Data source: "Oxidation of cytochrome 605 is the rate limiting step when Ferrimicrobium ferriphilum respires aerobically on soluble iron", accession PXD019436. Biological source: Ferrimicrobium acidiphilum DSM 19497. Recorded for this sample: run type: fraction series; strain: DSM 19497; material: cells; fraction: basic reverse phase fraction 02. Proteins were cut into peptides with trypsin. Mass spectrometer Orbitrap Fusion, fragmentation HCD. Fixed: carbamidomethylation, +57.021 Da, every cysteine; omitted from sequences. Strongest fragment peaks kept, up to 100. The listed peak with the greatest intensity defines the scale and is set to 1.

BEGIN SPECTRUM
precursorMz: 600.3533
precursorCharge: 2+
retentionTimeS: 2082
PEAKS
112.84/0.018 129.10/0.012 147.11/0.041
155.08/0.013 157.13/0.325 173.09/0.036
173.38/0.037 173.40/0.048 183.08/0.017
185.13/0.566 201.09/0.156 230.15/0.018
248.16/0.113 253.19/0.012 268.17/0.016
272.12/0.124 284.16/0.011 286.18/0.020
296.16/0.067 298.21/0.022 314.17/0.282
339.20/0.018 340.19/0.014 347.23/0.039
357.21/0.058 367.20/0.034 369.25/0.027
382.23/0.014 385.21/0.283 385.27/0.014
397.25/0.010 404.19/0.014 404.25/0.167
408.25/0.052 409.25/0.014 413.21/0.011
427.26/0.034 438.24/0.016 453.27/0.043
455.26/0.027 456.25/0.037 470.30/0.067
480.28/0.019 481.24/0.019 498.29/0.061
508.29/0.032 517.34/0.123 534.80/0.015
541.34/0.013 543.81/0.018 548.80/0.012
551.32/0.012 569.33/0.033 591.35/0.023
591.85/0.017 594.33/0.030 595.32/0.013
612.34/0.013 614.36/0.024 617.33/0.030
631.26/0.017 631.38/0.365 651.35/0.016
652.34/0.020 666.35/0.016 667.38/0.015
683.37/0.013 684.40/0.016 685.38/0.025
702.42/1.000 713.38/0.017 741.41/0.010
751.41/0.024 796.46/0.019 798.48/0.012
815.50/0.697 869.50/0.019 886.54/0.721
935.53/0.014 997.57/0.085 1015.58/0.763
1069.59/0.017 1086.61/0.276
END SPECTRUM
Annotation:
y1 +K: 147.11
y2 +T: 248.16
y3 +V: 347.23
y4 +G: 404.25
y5 +L: 517.34
y6 +N: 631.38
y7 +A: 702.42
y8 +L: 815.50
y8++: 408.25
y9 +A: 886.54
y10 +Q(deam): 1015.58
y10++: 508.29
y11 +A: 1086.61
y11++: 543.81
b2 +LA: 185.13
b3 +Q(deam): 314.17
b4 +A: 385.21
b5 +L: 498.29
b6 +A: 569.33
b7 +N: 683.37
b8 +L: 796.46
y1-H2O: 129.10
y2-H2O: 230.15
y6-NH3: 614.36
y7-H2O: 684.40
y7-NH3: 685.38
y8-NH3: 798.48
y9-NH3: 869.50
y10-H2O: 997.57
y11-NH3: 1069.59
y11-H2O++: 534.80
b3-H2O: 296.16
b4-H2O: 367.20
b5-H2O: 480.28
b6-H2O: 551.32
b7-NH3: 666.35
b10-NH3: 935.53
a2: 157.13
a3: 286.18
a4: 357.21
a5: 470.30
a6: 541.34
prec-H2O++: 591.35
prec-NH3++: 591.85
internal AQ(deam)-CO: 173.09
internal AQ(deam): 201.09
internal AQ(deam)A: 272.12
Sequence: LAQ(deam)ALANLGVTK
Certainty: confident, 99%
Other candidates: none found
Mass error: -0.1 ppm
Bonds covered: 11 of 11
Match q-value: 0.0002
Source protein: acetate--CoA ligase (acsA1, A0A0D8FU52)
Residues: 133-144
Precursor neutral mass: 1198.692 Da
Residues the ladder does not order: none